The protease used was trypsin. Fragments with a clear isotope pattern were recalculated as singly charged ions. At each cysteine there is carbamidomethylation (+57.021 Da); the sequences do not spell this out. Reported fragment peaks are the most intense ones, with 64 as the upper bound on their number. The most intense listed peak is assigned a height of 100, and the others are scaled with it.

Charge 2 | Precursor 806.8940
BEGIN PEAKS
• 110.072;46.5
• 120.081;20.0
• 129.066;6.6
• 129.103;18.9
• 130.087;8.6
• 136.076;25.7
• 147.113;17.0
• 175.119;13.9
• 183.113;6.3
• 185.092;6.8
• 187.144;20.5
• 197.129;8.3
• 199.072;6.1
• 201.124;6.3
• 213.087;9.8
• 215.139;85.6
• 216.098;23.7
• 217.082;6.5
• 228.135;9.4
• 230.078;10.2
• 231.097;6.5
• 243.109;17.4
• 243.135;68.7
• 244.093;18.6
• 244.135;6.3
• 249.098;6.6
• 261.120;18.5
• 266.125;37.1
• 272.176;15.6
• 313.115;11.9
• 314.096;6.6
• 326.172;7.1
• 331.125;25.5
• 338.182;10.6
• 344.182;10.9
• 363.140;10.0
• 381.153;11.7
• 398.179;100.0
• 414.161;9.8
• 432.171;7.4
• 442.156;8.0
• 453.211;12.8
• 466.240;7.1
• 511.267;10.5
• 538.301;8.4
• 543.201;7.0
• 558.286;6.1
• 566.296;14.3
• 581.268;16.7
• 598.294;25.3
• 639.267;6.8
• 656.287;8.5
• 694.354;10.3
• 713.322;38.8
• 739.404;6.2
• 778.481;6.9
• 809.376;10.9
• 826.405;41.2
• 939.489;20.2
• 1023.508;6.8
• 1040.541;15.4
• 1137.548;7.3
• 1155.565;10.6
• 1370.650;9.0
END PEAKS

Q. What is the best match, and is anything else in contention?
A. IETNDTLLDSIHQN
Certainty: almost certain, 99%

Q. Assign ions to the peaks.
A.
ion	m/z
Imm-H	110.072
internal-SI-18	183.113
internal-DT-18	199.072
internal-SI	201.124
internal-ET-18	213.087
a2	215.139
internal-TN	216.098
internal-DT	217.082
internal-ND	230.078
internal-ET	231.097
y2-18	243.109
b2	243.135
y2-17	244.093
y2	261.120
internal-HQ	266.125
internal-TND-18	313.115
b3-18	326.172
internal-TND	331.125
internal-SIH	338.182
b3	344.182
y3-17	381.153
y3	398.179
internal-TNDT	432.171
internal-DSIH	453.211
internal-SIHQ	466.240
y4	511.267
y5-17	581.268
y5	598.294
b6-18	656.287
y6	713.322
y7-17	809.376
y7	826.405
y8	939.489
y9-17	1023.508
y9	1040.541
y10-18	1137.548
y10	1155.565
y12	1370.650